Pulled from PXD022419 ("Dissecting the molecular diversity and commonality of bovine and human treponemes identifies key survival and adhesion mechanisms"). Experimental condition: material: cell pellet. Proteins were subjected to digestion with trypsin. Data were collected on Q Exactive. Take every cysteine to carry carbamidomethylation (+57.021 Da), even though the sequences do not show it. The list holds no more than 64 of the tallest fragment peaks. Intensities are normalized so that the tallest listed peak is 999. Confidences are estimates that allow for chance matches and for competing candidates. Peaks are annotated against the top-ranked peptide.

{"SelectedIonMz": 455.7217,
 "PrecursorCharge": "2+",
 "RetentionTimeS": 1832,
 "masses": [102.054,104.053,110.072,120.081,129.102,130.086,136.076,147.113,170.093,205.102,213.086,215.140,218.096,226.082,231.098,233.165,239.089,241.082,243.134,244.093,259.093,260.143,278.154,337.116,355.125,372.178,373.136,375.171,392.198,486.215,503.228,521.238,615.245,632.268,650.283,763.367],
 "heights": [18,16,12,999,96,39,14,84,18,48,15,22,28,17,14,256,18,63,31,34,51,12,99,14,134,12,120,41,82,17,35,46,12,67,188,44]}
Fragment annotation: 120.081 -> immonium F; 233.165 -> a(2); 650.283 -> y(5); 355.125 -> int(EEN-H2O); 373.136 -> int(EEN); 278.154 -> y(2); 129.102 -> y(1)-H2O; 147.113 -> y(1); 392.198 -> y(3); 632.268 -> y(5)-H2O; 241.082 -> int(EE-H2O); 259.093 -> int(EE); 521.238 -> y(4); 763.367 -> y(6); 375.171 -> y(3)-NH3; 130.086 -> y(1)-NH3; 503.228 -> y(4)-H2O; 244.093 -> int(EN); 243.134 -> int(IE); 215.140 -> int(IE-CO); 102.054 -> immonium E; 226.082 -> int(EN-H2O); 104.053 -> immonium M; 231.098 -> int(EE-CO); 372.178 -> int(IEE); 260.143 -> y(2)-H2O
Call: FIEENMK
Match probability: 99%
Mods: none
Precursor error: +2.5 ppm
Matched intensity: 93%
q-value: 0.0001
From protein: FprA family A-type flavoprotein (FUT82_13570, A0A0B7GWN0)
Position in protein: 362-368
Measured neutral mass: 909.429 Da